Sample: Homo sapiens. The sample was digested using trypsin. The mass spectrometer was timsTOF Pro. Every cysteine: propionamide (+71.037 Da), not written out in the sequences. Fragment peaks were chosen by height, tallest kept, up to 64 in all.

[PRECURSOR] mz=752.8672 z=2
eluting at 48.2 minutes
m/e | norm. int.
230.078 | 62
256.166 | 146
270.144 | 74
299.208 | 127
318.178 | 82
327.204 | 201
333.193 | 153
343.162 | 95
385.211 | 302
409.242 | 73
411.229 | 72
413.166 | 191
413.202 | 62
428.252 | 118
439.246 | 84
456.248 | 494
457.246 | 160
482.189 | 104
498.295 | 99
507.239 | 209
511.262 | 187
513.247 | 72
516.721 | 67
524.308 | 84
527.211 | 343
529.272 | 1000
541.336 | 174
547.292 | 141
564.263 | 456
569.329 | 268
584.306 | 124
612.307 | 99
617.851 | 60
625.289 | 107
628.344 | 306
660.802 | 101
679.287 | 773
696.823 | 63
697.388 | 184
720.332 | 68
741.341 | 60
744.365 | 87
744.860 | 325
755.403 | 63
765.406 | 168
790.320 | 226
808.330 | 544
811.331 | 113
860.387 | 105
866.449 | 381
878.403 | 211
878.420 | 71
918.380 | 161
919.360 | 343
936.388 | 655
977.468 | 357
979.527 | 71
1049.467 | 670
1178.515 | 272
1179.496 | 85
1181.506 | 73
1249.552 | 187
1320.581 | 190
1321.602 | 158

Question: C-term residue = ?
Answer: Lysine, K.

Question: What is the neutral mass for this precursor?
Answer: Subtract 1.00728 from the m/z and multiply the result by 2: 1503.720 Da.

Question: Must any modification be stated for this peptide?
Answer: Yes. Modification list: deamidation on N9.

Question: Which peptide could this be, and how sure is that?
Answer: LAAAELQEN[Deamidated]GCWK
Match probability: 99%

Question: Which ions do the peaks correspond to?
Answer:
mz,ion
256.166,b3+
299.208,a4+
327.204,b4+
333.193,y2+
343.162,AAAE internal
385.211,AAEL internal
428.252,a5+
456.248,b5+
507.239,y3+
516.721,y8-NH3++
541.336,a6+
564.263,y4+
569.329,b6+
660.802,y11++
679.287,y5+
697.388,b7+
790.320,y6-H2O+
808.330,y6+
918.380,y7-H2O+
919.360,y7-NH3+
936.388,y7+
1049.467,y8+
1178.515,y9+
1249.552,y10+
1320.581,y11+

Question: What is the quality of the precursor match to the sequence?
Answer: theoretical_mz=752.8587; error=+11.3 ppm.

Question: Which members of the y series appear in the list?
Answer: y2, y3, y4, y5, y6, y7, y8, y9, y10 and y11.